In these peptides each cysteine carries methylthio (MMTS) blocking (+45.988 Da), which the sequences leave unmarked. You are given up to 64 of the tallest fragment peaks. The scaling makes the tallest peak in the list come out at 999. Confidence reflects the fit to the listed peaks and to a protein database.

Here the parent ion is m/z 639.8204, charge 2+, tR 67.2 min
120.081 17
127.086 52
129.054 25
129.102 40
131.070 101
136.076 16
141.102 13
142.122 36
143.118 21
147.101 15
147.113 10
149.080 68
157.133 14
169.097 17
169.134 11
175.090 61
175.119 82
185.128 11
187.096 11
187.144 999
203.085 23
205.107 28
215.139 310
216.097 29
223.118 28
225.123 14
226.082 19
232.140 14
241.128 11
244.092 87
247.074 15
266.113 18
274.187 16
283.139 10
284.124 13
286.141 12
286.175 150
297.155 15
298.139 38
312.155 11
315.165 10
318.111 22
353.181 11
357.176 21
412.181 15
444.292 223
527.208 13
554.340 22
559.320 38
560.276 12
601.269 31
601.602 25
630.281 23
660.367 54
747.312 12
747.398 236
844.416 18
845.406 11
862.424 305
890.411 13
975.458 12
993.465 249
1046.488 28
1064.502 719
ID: TIAMDSTDGLVR
Match probability: 0.99
Molecular formula: C52H91N15O20S | Theoretical neutral mass: 1277.6286 Da | Matched intensity: 79% | Backbone bonds with an ion: 9 of 11 | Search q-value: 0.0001 | From protein: ATP synthase subunit beta (AXG93_1502s1050, A0A176WFE7) | Residues whose order the peaks leave open: T1-I2, G9-L10
Assignments: 157.13 (int IA-CO); 175.09 (int AM-CO); 175.12 (y1); 185.13 (int IA); 187.14 (a2); 203.09 (int AM); 215.14 (b2); 247.07 (int MD); 274.19 (y2); 286.14 (int DGL); 286.18 (b3); 318.11 (int AMD); 444.29 (y4); 559.32 (y5); 601.27 (b6-H2O); 660.37 (y6); 747.40 (y7); 844.42 (y8-H2O); 845.41 (y8-NH3); 862.42 (y8); 975.46 (y9-H2O); 993.47 (y9); 1046.49 (y10-H2O); 1064.50 (y10)

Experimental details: Sample source (organism): Marchantia polymorpha. Peptides were produced with trypsin as the protease. The mass spectrometer used was Orbitrap Exploris 480, with HCD as the fragmentation method.